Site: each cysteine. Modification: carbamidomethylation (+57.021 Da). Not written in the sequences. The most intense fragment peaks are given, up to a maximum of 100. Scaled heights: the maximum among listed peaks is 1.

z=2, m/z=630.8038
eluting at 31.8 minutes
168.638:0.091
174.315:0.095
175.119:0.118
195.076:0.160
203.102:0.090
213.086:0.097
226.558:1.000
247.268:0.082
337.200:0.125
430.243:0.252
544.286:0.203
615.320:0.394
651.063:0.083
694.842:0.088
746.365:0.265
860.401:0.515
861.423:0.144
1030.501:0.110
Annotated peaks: y1 at 175.119, y4 at 430.243, y5 at 544.286, y6 at 615.320, y7 at 746.365, y8 at 860.401, y10 at 1030.501, b2-H2O at 213.086, a2 at 203.102
Candidates, best first:
- ETGLNMANPASR | confident
Modified residues: none
Molecular formula: C50H85N17O19S
Theoretical neutral mass: 1259.5928 Da
Share of listed intensity explained: 52%
Cleavages seen: 7 of 11
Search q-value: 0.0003
Measured neutral mass: 1259.593 Da

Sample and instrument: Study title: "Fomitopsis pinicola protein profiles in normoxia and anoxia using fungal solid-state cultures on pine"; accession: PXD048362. In terms of species, the sample is from Fomitopsis pinicola. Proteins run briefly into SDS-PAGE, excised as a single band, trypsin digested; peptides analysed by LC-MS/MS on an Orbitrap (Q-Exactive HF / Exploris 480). Protease: trypsin. Measurements were performed with Orbitrap Exploris 480 as the instrument.